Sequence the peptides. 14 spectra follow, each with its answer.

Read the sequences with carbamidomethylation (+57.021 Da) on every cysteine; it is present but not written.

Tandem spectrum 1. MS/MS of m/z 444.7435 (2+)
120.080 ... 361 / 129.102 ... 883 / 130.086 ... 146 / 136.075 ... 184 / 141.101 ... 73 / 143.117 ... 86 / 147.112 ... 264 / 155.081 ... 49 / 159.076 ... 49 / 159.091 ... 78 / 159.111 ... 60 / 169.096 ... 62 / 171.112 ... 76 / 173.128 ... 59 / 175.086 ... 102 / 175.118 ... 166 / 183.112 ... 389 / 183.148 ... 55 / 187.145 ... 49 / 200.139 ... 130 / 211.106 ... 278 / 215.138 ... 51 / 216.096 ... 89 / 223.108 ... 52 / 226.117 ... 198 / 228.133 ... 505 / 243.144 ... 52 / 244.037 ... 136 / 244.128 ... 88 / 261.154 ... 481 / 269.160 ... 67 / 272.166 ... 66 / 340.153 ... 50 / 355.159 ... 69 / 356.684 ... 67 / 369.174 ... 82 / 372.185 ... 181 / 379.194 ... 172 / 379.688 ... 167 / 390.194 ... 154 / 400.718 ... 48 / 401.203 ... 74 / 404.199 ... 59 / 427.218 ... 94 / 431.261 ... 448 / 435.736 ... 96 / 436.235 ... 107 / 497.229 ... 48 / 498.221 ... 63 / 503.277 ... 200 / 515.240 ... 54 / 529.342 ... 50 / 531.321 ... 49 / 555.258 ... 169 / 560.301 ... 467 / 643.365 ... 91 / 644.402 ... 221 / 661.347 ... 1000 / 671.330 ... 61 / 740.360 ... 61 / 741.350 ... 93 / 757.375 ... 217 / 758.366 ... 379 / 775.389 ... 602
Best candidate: LNTGLENK, very strong, 99%
Fragment annotation:
129.10 y1-H2O
130.09 y1-NH3
143.12 internal-GL-CO
147.11 y1
159.08 internal-TG
171.11 internal-GL
200.14 a2
211.11 b2-NH3
216.10 internal-NT
228.13 b2
243.14 y2-H2O
244.13 y2-NH3
261.15 y2
369.17 b4-NH3
372.19 y3-H2O
379.19 y7-H2O^2
379.69 y7-NH3^2
390.19 y3
401.20 internal-TGLE
435.74 prec-H2O^2
436.24 prec-H2O^2 isotope
503.28 y4
560.30 y5
661.35 y6
757.38 y7-H2O
758.37 y7-NH3
775.39 y7

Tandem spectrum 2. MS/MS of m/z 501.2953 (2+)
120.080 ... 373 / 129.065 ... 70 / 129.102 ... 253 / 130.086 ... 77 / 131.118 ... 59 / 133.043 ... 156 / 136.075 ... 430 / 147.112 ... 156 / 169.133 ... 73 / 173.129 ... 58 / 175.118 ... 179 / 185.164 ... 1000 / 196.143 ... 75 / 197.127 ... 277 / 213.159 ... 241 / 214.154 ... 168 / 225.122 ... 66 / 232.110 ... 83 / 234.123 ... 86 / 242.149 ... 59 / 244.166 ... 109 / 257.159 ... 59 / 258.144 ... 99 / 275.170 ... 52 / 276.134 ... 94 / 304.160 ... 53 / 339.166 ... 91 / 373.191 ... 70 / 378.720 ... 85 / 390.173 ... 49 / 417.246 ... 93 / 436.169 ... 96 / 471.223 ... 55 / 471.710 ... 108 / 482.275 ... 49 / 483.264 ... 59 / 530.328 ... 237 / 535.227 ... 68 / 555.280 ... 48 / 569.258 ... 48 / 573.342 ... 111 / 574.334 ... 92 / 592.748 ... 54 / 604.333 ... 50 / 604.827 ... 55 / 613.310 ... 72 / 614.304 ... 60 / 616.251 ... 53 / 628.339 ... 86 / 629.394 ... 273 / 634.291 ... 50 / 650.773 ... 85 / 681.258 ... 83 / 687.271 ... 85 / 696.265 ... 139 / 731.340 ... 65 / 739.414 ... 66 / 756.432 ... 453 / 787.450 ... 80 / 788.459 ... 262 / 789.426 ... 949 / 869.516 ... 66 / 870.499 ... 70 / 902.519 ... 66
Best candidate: VICVLLER, very strong, 99%
Protein match: Protein VAC14 homolog (vacl-14, Q21225)
Fragment annotation:
133.04 immonium C(cam)
175.12 y1
185.16 a2
213.16 b2
257.16 y4-NH3^2
304.16 y2
373.19 b3
417.25 y3
530.33 y4
629.39 y5
789.43 y6
902.52 y7

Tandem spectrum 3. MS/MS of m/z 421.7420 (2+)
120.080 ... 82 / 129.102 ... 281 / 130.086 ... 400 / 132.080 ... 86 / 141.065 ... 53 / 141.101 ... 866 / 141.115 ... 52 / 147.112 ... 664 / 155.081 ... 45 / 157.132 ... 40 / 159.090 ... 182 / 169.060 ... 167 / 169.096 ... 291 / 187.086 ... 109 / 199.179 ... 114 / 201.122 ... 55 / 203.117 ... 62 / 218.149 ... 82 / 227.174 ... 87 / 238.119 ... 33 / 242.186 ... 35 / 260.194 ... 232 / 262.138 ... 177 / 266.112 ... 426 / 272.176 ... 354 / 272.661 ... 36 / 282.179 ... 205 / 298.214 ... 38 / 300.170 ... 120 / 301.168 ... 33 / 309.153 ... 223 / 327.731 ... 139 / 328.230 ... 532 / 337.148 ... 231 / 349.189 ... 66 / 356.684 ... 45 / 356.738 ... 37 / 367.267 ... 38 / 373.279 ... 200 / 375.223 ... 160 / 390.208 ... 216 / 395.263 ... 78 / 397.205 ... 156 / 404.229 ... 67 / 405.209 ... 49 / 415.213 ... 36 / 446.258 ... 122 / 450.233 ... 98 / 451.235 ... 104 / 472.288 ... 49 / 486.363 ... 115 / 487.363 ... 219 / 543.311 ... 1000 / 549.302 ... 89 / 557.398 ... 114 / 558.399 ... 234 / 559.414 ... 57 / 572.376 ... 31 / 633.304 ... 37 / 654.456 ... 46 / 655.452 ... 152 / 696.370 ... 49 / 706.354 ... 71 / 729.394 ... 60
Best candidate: IWPAIDK, very strong, 99%
Protein match: Protein phosphatase fem-2 (fem-2, P49594)
Fragment annotation:
129.10 y1-H2O
130.09 y1-NH3
147.11 y1
159.09 immonium W
262.14 y2
272.18 a2
282.18 internal-PAI
300.17 b2
356.68 y6-NH3^2
375.22 y3
397.21 internal-PAID
446.26 y4
543.31 y5
696.37 b6
729.39 y6

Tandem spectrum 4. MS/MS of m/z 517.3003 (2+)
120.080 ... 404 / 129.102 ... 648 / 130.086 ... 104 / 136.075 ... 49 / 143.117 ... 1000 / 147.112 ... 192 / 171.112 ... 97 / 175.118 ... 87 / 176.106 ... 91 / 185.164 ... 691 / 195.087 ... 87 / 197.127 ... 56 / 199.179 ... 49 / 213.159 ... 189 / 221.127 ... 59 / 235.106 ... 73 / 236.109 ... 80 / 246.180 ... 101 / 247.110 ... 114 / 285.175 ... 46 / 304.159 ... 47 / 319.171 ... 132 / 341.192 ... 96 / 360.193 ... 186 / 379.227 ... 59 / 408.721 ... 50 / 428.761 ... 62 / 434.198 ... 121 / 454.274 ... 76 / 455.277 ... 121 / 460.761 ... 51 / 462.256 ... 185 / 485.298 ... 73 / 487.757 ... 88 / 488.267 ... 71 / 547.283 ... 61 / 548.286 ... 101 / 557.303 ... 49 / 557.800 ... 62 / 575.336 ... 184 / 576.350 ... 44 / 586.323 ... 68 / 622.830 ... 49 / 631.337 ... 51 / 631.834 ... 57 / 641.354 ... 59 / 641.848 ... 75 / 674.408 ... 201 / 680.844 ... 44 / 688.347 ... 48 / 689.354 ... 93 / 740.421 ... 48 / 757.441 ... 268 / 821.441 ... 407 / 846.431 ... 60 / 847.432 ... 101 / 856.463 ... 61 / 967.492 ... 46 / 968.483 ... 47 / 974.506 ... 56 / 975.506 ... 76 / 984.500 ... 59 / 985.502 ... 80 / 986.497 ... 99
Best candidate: LVM(ox)VISEVK, very strong, 99%
Protein match: Mitotic spindle assembly checkpoint protein MAD2A (mdf-2, Q9NGT3)
Fragment annotation:
129.10 y1-H2O
130.09 y1-NH3
147.11 y1
185.16 a2
213.16 b2
246.18 y2
360.19 b3
428.76 y8-CH4SO^2
460.76 y8^2
462.26 y4
485.30 prec-CH4SO^2
575.34 y5
674.41 y6
757.44 y7-CH4SO
821.44 y7

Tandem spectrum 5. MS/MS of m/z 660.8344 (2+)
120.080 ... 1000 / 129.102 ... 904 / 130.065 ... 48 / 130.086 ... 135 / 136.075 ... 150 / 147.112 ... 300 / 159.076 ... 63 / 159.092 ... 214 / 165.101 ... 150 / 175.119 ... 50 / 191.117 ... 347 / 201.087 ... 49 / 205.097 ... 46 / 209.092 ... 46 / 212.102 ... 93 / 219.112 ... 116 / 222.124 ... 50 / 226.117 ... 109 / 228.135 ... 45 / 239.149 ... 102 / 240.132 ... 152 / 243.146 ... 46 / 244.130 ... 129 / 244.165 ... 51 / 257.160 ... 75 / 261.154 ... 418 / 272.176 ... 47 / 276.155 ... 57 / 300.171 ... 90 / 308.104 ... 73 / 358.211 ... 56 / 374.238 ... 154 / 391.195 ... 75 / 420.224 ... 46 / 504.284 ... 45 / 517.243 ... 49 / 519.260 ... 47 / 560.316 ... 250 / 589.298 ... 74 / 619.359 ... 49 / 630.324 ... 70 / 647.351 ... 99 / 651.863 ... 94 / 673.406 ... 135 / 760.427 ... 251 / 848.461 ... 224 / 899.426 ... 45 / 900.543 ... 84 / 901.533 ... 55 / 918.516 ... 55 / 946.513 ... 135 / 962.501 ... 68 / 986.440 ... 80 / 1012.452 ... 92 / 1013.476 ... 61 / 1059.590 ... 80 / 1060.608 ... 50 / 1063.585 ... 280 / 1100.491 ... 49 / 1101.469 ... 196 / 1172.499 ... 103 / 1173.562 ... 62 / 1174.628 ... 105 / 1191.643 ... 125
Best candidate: ASAENPFFVNPK, very strong, 99%
Protein match: DENN domain type RAB GEF (denn-4, U4PBM1)
Fragment annotation:
120.08 immonium F
129.10 y1-H2O
130.09 y1-NH3
147.11 y1
159.08 b2
212.10 b3-H2O
244.17 y2
358.21 y3
848.46 y7
962.50 y8

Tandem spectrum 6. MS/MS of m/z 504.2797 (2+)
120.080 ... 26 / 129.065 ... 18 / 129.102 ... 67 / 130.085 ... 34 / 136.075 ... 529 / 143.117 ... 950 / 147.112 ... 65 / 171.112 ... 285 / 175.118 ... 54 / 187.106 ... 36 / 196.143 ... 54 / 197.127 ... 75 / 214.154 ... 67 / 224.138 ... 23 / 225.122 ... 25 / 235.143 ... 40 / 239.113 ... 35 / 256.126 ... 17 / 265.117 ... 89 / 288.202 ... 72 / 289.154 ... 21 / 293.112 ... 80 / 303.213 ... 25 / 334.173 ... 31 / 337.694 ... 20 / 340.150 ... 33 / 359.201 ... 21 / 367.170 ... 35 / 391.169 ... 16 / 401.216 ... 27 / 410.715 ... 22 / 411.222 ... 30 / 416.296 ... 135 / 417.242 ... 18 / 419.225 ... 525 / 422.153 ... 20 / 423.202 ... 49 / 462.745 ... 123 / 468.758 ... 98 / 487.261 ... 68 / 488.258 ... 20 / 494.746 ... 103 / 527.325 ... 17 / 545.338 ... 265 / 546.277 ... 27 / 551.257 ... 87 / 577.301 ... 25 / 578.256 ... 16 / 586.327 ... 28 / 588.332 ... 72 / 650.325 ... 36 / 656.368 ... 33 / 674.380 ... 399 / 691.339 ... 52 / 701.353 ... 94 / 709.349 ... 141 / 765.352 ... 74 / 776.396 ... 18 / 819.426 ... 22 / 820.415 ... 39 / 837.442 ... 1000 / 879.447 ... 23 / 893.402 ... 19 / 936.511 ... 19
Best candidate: AVYEEIRK, very strong, 99%
Protein match: Protein zwilch homolog (zwl-1, Q95XP9)
Fragment annotation:
129.10 y1-H2O
130.09 y1-NH3
136.08 immonium Y
143.12 a2
147.11 y1
171.11 b2
265.12 internal-YE-CO
293.11 internal-YE
303.21 y2
334.17 b3
337.69 y5^2
410.72 y6-NH3^2
416.30 y3
419.23 y6^2
422.15 internal-YEE
468.76 y7^2
527.33 y4-H2O
545.34 y4
656.37 y5-H2O
674.38 y5
819.43 y6-H2O
820.42 y6-NH3
837.44 y6
936.51 y7

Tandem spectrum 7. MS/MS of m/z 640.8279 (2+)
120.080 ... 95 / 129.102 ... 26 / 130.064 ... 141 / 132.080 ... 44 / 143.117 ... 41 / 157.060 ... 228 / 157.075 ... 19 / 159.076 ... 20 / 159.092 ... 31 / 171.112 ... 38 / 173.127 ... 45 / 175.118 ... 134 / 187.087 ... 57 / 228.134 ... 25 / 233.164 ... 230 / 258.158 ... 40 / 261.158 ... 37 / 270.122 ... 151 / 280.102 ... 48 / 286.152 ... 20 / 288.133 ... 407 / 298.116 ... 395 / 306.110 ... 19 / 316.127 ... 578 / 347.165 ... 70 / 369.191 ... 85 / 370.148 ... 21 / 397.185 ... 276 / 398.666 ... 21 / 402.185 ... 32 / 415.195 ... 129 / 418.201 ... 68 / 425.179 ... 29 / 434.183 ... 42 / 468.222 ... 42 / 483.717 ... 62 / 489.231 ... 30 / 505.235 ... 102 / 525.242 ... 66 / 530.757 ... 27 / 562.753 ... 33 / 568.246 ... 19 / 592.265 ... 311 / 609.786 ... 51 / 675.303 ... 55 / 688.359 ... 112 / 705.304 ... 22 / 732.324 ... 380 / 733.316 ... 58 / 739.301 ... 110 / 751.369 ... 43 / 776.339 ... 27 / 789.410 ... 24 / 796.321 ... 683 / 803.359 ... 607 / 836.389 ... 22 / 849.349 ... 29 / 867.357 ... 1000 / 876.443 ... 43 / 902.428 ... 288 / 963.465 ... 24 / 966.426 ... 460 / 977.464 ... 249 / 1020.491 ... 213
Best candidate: FIGSSTPGAASASK, strong, 90%
Protein match: Polyadenylation and cleavage factor homolog 11 (pcf-11, Q09345)
Fragment annotation:
120.08 immonium F
129.10 y1-H2O
233.16 a2
261.16 b2
688.36 y8
789.41 y9
876.44 y10
963.47 y11
1020.49 y12

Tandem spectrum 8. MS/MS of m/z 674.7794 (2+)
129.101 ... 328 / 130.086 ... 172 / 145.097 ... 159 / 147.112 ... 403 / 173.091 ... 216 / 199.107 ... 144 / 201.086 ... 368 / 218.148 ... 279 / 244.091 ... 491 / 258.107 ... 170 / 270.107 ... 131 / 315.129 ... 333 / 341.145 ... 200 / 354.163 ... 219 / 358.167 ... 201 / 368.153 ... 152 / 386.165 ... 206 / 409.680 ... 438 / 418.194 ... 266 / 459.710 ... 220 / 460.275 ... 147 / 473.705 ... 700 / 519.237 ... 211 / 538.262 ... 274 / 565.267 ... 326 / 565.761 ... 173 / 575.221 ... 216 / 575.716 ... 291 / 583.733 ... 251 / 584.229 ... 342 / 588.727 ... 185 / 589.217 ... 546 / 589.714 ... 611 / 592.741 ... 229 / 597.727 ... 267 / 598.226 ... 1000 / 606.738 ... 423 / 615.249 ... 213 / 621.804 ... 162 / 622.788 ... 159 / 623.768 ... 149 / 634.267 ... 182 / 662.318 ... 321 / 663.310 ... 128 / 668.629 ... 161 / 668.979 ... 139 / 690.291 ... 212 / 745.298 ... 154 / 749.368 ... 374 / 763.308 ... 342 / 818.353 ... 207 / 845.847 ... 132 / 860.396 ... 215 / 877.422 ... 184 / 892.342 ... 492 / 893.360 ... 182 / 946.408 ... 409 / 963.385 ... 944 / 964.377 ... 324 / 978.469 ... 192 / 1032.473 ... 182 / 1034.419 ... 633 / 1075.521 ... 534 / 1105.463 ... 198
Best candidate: GGEAAAEEDGDAEK, very strong, 99%
Protein match: Peptidyl-prolyl cis-trans isomerase E (cyn-13, Q9U2S6)
Fragment annotation:
129.10 y1-H2O
130.09 y1-NH3
147.11 y1
244.09 b3
258.11 internal-GEA
315.13 b4
358.17 a5
368.15 b5-H2O
386.17 b5
519.24 y5
634.27 y6
745.30 y7-H2O
763.31 y7
892.34 y8
963.39 y9
1034.42 y10
1105.46 y11

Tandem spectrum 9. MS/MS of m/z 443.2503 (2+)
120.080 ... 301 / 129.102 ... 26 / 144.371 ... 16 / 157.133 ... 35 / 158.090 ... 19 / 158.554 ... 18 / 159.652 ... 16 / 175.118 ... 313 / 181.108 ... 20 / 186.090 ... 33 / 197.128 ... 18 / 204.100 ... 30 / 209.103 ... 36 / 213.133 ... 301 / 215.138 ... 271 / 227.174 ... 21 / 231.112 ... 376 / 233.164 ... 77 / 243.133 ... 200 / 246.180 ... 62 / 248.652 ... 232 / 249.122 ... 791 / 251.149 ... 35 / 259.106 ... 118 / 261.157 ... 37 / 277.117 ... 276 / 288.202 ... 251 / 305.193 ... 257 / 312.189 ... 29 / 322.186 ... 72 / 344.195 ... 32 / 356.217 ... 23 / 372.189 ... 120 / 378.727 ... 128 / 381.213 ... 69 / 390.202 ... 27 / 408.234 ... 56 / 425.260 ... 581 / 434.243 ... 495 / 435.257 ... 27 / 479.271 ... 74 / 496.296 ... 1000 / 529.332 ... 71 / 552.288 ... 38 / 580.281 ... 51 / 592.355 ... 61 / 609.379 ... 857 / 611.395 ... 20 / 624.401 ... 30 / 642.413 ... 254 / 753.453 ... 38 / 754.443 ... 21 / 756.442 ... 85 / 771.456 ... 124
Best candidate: EFLAHLR, very strong, 99%
Protein match: ATP synthase subunit alpha, mitochondrial (atp-1, Q9XXK1)
Fragment annotation:
120.08 immonium F
158.09 y1-NH3
175.12 y1
181.11 internal-AH-CO
209.10 internal-AH
233.16 internal-FL-CO
248.65 y4^2
249.12 a2
251.15 internal-HL
259.11 b2-H2O
261.16 internal-FL
277.12 b2
288.20 y2
305.19 y5^2
322.19 internal-LAH
372.19 b3-H2O
378.73 y6^2
390.20 b3
408.23 y3-NH3
425.26 y3
434.24 prec-H2O^2
479.27 y4-NH3
496.30 y4
580.28 b5-H2O
592.36 y5-NH3
609.38 y5
756.44 y6

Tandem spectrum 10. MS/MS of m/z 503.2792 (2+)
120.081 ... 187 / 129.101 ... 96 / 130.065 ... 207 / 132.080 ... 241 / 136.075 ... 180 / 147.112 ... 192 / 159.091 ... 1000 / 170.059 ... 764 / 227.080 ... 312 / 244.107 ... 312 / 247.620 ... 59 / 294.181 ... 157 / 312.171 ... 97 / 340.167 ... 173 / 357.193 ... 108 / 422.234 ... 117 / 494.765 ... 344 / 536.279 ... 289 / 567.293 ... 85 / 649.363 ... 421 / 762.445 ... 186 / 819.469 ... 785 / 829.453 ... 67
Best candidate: WGILNQFK, very strong, 99%
Protein match: mRNA transport homolog 4 (mtr-4, Q23223)
Fragment annotation:
120.08 immonium F
129.10 y1-H2O
147.11 y1
159.09 immonium W
244.11 b2
294.18 y2
357.19 b3
422.23 y3
494.77 prec-NH3^2
536.28 y4
567.29 b5-NH3
649.36 y5
762.45 y6
819.47 y7

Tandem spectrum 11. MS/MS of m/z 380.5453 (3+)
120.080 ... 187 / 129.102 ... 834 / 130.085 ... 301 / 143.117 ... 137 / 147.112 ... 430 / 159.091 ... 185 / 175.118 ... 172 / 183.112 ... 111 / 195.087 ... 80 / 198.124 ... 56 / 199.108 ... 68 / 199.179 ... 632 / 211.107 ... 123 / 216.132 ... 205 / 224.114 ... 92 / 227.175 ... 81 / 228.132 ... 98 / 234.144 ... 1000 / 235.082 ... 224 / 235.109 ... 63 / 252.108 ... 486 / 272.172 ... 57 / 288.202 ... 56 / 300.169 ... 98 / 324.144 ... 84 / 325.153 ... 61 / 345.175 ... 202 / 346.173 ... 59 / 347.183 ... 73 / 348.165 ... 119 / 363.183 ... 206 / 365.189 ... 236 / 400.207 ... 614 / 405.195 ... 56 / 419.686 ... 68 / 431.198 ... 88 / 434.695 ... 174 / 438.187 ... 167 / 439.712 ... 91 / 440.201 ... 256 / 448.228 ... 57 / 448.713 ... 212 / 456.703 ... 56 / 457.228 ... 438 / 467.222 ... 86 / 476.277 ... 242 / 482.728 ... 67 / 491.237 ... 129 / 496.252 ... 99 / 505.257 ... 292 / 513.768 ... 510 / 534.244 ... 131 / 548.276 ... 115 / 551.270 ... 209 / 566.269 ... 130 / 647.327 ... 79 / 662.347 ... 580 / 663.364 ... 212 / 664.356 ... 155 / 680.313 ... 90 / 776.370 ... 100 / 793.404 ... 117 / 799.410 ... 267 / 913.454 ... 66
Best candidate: LLNHWLESK, very strong, 99%
Protein match: Probable clathrin heavy chain 1 (chc-1, P34574)
Fragment annotation:
129.10 y1-H2O
130.09 y1-NH3
147.11 y1
159.09 immonium W
199.18 a2
216.13 y2-H2O
224.11 internal-NH-CO
227.18 b2
228.13 internal-LN
234.14 y2
252.11 internal-NH
272.17 internal-WL-CO
300.17 internal-WL
324.14 internal-HW
345.18 y3-H2O
363.18 y3
365.19 internal-LNH
400.21 y6^2
438.19 internal-NHW
448.23 y7-H2O^2
448.71 y7-NH3^2
457.23 y7^2
476.28 y4
505.26 y8-NH3^2
513.77 y8^2
551.27 internal-LNHW
566.27 internal-HWLE
647.33 b5-NH3
662.35 y5
664.36 b5
799.41 y6
913.45 y7

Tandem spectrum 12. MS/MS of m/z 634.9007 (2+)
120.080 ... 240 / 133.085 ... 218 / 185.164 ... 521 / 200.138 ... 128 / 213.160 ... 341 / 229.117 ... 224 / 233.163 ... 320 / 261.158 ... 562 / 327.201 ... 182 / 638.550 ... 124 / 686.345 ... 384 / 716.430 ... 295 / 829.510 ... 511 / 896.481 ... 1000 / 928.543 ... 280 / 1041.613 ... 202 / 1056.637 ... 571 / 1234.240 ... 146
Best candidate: VLNLLQNLTLK, strong, 90%
Protein match: S1 motif domain-containing protein (CELE_ZK973.1, Q9N4L5)
Fragment annotation:
185.16 a2
213.16 b2
327.20 b3
716.43 y6
829.51 y7
1056.64 y9

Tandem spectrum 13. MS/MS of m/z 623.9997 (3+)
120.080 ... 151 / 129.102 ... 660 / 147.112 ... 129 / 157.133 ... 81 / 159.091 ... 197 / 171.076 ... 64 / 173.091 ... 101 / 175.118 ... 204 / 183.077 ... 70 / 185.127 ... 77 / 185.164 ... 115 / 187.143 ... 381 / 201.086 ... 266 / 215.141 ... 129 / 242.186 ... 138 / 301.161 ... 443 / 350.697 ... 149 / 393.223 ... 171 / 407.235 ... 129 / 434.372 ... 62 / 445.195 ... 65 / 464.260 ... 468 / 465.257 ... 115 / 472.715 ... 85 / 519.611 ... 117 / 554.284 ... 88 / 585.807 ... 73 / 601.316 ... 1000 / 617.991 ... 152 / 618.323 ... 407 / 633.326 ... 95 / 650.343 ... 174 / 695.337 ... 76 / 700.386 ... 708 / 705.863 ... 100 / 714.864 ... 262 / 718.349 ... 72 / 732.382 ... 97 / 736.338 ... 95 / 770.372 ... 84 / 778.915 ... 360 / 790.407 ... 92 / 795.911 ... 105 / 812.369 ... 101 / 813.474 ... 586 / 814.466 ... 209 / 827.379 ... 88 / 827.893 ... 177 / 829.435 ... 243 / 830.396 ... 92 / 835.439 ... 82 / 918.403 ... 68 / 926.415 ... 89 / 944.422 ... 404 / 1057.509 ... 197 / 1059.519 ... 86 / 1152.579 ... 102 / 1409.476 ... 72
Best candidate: EALKESGDNILVHAFAR, very strong, 99%
Protein match: NADAR domain-containing protein (CELE_F40F8.11, Q0G828)
Fragment annotation:
120.08 immonium F
157.13 internal-AL-CO
173.09 a2
175.12 y1
183.08 b2-H2O
185.13 internal-AL
201.09 b2
242.19 internal-LK
301.16 y5^2
350.70 y6^2
393.22 y3
407.24 y7^2
464.26 y4
472.72 b9^2
519.61 y14^3
554.28 b5-NH3
585.81 b11^2
601.32 y5
617.99 prec-H2O^3
618.32 prec-NH3^3
650.34 y12^2
700.39 y6
705.86 y13-H2O^2
714.86 y13^2
778.92 y14^2
812.37 b8-H2O
813.47 y7
830.40 b8
835.44 y15^2
926.42 b9-H2O
944.42 b9
1057.51 b10
1152.58 b11-H2O

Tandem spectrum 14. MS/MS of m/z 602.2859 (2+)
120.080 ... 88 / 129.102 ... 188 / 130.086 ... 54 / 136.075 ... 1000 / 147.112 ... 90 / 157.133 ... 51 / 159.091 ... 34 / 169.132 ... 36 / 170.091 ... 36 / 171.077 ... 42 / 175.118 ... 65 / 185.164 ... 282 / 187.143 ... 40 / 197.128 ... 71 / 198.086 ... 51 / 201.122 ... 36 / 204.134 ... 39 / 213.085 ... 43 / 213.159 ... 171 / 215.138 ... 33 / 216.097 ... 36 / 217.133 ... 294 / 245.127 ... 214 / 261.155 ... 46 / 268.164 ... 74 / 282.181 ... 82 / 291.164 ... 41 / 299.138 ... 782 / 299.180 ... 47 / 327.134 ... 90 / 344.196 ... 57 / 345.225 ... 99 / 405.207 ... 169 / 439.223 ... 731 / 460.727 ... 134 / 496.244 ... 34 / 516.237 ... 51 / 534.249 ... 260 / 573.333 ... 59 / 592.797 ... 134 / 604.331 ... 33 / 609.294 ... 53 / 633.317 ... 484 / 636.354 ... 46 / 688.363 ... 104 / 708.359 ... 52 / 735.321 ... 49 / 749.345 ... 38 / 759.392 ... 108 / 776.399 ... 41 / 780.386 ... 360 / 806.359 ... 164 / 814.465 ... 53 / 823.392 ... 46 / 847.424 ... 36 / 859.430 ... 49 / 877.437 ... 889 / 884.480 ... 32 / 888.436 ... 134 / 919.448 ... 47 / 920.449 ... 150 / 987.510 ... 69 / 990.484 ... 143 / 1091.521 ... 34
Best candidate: YYPFVEGGSGK, very strong, 99%
Protein match: Ubiquitin carboxyl-terminal hydrolase 7 (math-33, Q7JKC3)
Fragment annotation:
120.08 immonium F
129.10 y1-H2O
130.09 y1-NH3
136.08 immonium Y
147.11 y1
204.13 y2
217.13 internal-PF-CO
245.13 internal-PF
291.16 y3
299.14 a2
327.13 b2
344.20 internal-PFV
405.21 y5
439.22 y9^2
516.24 y6-H2O
534.25 y6
633.32 y7
780.39 y8
859.43 y9-H2O
877.44 y9

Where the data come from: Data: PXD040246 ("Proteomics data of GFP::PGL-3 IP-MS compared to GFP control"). Source organism: Caenorhabditis elegans. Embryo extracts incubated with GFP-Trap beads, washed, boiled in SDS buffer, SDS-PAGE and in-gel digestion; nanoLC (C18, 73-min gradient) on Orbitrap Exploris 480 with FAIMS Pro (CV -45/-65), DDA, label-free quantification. Digestion enzyme: trypsin. Tandem mass spectra were obtained on Orbitrap Exploris 480 by means of HCD fragmentation.